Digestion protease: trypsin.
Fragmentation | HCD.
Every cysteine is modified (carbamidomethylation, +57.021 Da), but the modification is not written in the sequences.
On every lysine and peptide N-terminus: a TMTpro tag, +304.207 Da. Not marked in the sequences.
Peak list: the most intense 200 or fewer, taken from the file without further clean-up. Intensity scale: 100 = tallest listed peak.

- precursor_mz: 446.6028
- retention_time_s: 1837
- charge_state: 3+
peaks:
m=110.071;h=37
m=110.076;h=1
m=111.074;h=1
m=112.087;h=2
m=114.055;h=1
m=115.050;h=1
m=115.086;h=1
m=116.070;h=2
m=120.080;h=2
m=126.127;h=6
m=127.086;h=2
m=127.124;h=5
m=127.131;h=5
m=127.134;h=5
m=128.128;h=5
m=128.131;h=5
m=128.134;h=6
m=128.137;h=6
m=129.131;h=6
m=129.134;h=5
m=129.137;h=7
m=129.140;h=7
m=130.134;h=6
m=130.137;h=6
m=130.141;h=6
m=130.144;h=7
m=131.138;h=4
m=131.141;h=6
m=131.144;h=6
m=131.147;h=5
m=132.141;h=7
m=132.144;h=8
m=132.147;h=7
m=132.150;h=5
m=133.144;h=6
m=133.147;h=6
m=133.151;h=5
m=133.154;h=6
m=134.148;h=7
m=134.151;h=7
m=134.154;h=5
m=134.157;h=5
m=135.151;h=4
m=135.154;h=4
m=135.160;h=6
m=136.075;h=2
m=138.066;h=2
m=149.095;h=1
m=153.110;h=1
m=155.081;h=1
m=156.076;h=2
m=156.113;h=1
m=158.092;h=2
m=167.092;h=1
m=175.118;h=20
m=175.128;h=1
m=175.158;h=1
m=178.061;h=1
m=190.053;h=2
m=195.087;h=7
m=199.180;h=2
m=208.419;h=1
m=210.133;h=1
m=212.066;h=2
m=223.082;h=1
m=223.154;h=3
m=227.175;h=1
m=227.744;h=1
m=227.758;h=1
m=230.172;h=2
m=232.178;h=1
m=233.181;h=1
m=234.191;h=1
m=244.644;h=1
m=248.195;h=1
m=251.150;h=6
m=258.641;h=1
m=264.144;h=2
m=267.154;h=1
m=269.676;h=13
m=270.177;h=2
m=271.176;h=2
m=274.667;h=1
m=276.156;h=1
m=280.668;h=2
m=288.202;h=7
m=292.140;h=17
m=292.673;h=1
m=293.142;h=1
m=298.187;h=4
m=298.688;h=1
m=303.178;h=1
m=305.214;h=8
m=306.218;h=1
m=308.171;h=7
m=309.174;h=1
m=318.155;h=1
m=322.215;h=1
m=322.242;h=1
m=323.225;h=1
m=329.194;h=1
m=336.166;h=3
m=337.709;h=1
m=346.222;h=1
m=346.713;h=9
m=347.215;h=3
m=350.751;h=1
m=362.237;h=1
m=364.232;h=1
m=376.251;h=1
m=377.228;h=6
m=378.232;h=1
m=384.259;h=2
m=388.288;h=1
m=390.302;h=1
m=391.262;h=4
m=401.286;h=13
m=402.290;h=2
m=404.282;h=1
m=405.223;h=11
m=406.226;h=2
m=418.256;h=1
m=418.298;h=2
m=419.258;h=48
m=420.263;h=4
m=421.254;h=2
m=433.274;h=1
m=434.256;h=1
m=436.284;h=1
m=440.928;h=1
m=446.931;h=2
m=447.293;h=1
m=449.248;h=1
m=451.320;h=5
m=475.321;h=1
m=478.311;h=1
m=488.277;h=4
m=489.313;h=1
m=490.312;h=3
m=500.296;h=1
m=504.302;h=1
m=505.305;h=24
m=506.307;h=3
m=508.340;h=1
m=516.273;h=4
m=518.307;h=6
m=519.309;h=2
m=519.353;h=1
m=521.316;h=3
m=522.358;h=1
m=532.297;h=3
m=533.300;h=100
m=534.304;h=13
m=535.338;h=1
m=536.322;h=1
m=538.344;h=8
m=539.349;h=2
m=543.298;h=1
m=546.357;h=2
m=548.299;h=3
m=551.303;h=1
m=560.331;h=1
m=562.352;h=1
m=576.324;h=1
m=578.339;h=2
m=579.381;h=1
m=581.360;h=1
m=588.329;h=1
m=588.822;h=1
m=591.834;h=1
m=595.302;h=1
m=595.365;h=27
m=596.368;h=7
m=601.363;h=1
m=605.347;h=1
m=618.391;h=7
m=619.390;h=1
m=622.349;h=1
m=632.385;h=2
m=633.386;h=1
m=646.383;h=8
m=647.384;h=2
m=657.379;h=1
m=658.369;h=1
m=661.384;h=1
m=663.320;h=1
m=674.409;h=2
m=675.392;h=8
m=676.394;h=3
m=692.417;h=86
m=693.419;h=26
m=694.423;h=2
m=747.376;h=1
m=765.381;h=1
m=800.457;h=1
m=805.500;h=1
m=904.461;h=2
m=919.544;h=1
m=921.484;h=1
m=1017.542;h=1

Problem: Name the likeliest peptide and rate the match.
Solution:
- NNLPGHLLR | secure, 99%

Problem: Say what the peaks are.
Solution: {"533.30": "b2", "692.42": "y6", "419.26": "b1", "110.07": "immonium H", "595.37": "y5", "693.42": "y6 isotope", "505.31": "a2", "175.12": "y1", "292.14": "PGH internal", "534.30": "b2 isotope", "269.68": "y4++", "401.29": "y3", "405.22": "LPGH internal", "346.71": "y6++", "538.34": "y4", "675.39": "y6-NH3", "646.38": "b3", "132.14": "tag reporter", "305.21": "intact tag", "134.15": "tag reporter", "132.15": "tag reporter", "618.39": "a3", "195.09": "GH internal", "596.37": "y5 isotope", "308.17": "GHL internal", "129.14": "tag reporter", "129.14": "tag reporter", "130.14": "tag reporter", "132.14": "tag reporter", "134.15": "tag reporter", "288.20": "y2", "133.15": "tag reporter", "131.14": "tag reporter", "133.15": "tag reporter", "133.14": "tag reporter", "135.16": "tag reporter", "126.13": "tag reporter", "518.31": "PGHLL internal", "130.14": "tag reporter", "130.13": "tag reporter", "131.14": "tag reporter", "128.13": "tag reporter", "251.15": "HL internal", "129.13": "tag reporter", "128.14": "tag reporter", "130.14": "tag reporter", "133.15": "tag reporter", "127.13": "tag reporter", "132.15": "tag reporter", "131.15": "tag reporter", "127.12": "tag reporter", "127.13": "tag reporter", "128.13": "tag reporter", "128.13": "tag reporter", "134.15": "tag reporter", "129.13": "tag reporter", "134.16": "tag reporter", "298.19": "y5++", "135.15": "tag reporter", "131.14": "tag reporter", "420.26": "b1 isotope", "135.15": "tag reporter", "391.26": "a1", "516.27": "b2-NH3", "223.15": "HL-CO internal", "521.32": "y4-NH3", "676.39": "y6-NH3 isotope", "347.22": "y6++ isotope", "506.31": "a2 isotope", "158.09": "y1-NH3", "578.34": "y5-NH3", "271.18": "y2-NH3", "402.29": "y3 isotope", "539.35": "y4 isotope", "647.38": "b3 isotope", "384.26": "y3-NH3", "127.09": "PG-CO internal", "112.09": "immonium R-NH3", "270.18": "y4++ isotope", "421.25": "GHLL internal", "199.18": "LL-CO internal", "406.23": "LPGH internal isotope", "694.42": "y6 2nd isotope", "519.31": "PGHLL internal isotope", "800.46": "b5", "167.09": "GH-CO internal", "111.07": "immonium H isotope", "155.08": "PG internal", "293.14": "PGH internal isotope", "227.18": "LL internal", "364.23": "HLL internal", "805.50": "y7", "619.39": "a3 isotope", "309.17": "GHL internal isotope", "306.22": "intact tag isotope", "440.93": "precursor-NH3+++", "919.54": "y8", "298.69": "y5++ isotope"}

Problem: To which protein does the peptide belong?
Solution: Nuclear pore complex protein Nup107 (NUP107, P57740), residues 540 to 548.

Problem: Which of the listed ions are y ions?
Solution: y1, y2, y3, y4, y5, y6, y7 and y8.

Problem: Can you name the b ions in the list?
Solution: b1, b2, b3 and b5.

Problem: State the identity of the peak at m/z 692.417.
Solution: m/z 692.417 = y6; the last 6 residues (PGHLLR), charge 1+.